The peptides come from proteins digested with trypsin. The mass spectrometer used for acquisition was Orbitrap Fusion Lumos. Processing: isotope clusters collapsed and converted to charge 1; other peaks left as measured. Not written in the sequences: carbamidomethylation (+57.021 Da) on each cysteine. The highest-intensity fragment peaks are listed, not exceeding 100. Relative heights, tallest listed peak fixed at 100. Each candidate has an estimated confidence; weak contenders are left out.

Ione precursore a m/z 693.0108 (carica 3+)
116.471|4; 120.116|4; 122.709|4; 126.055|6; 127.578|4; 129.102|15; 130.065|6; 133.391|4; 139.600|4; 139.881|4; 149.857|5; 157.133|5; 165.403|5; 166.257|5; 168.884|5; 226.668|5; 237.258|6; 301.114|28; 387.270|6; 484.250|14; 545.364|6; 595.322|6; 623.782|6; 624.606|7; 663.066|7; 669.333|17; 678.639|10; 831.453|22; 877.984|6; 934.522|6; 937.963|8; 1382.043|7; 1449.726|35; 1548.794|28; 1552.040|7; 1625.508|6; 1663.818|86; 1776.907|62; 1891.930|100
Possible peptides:
* ANDIDVPAALIDSEIDVLR, carrying a potassium ion in place of a proton (+37.956 Da) at an undetermined site, possible, 40%
* something else, possible, 60%
Observed mass: 2076.011 Da
Interpreted peaks: 301.114 -> b(3) | 387.270 -> y(3) | 669.333 -> y(18)^3 | 831.453 -> y(7) | 937.963 -> y(17)-NH3^2 | 1449.726 -> y(13) | 1548.794 -> y(14) | 1663.818 -> y(15) | 1776.907 -> y(16) | 1891.930 -> y(17)